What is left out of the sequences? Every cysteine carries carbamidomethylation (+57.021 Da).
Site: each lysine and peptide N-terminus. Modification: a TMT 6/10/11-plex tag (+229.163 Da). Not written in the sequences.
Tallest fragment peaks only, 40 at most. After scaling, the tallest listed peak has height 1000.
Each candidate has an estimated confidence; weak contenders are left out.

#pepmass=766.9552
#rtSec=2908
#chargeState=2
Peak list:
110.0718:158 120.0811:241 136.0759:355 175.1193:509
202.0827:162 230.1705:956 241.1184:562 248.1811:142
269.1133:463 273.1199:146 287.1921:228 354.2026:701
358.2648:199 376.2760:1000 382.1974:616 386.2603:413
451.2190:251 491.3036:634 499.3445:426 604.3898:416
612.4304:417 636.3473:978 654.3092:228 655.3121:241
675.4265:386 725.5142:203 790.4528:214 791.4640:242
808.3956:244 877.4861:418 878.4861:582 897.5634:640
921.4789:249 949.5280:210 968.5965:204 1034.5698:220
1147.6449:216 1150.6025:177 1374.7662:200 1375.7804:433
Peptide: GVLLLGDAYNLR, 99%
Mods: only the fixed ones; Theoretical neutral mass: 1531.8925 Da; Precursor error: +2.2 ppm; Share of listed intensity explained: 42%; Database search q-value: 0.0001; Source protein: Squalene monooxygenase (Sqle, P52020); Taxon: Rattus norvegicus; Precursor neutral mass: 1531.896 Da; Order taken from the database: G6-D7, Y9-L11
Marked peaks: y1 +R = 175.12 | y5 = 636.35 | y7 +GD = 808.40 | y8 +L = 921.48 | y9 +L = 1034.57 | y10 +L = 1147.64 | b1 +G = 287.19 | b2 +V = 386.26 | b3 +L = 499.34 | b4 +L = 612.43 | b5 +L = 725.51 | b7 +GD = 897.56 | b8 +A = 968.60 | a2 = 358.26 | imm Y = 136.08 | tag ion = 230.17

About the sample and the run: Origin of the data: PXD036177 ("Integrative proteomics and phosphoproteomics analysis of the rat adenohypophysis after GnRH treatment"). The biological source of the sample is Rattus norvegicus. Sample conditions: material: adenohypophysis; multiplexed conditions: negative control and GnRH (gonadorelin) treated. Digestion of the proteins employed trypsin. The spectra come from Q Exactive HF, and fragmentation was by HCD.